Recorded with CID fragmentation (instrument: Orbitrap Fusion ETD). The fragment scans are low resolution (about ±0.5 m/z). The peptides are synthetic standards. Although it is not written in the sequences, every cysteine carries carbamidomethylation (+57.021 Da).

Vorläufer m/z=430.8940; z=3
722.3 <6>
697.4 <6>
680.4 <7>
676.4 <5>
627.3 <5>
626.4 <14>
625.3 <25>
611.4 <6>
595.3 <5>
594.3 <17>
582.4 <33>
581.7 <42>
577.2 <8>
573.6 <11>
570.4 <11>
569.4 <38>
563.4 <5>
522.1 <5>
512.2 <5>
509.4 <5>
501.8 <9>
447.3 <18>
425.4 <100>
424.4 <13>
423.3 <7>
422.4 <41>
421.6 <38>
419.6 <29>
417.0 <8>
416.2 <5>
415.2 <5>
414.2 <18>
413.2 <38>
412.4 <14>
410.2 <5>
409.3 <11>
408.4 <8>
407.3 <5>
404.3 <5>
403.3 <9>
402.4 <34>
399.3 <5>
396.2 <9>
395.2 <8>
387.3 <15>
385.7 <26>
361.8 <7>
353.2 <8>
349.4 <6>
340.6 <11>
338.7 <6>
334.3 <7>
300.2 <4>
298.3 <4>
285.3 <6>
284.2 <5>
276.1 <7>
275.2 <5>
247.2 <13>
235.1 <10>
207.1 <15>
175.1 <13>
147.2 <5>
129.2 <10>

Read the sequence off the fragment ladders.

The 3+ precursor ion, m/z 430.8940, has neutral mass 1289.660 Da.

y series (read from the C-terminus; start 19.018, water plus a proton):
y1 147.2: +128.2 = K/Q
y2 275.2: +128.0 = K/Q
y3 422.4: +147.2 = F
y4 569.4: +147.0 = F
y5 697.4: +128.0 = K/Q
From: last y ion; to: whole peptide (MH+); difference: 593.3 = residues left unassigned

b-ion series, N-terminus onward, starting at 1.007 (a proton):
b 447.3: +446.3 = residues left unassigned
b 594.3: +147.0 = F
b 722.3: +128.0 = K/Q

Combined: (446.3 Da)F(K/Q)FF(K/Q)(K/Q). These steps give only the mass of each gap.

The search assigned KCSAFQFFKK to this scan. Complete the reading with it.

- KC[+57.0215]SA: calculated 446.195, observed 446.3
Calculated mass 1289.659 Da; observed 1289.660 Da.

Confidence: 99%
Explained peaks:
- 147.2: y1
- 275.2: y2
- 349.4: y5++
- 361.8: b6++
- 422.4: y3
- 423.3: y3 isotope
- 425.4: precursor-H2O+++
- 447.3: b4
- 501.8: y8++
- 569.4: y4
- 570.4: y4 isotope
- 581.7: y9++
- 594.3: b5
- 595.3: b5 isotope
- 697.4: y5
- 722.3: b6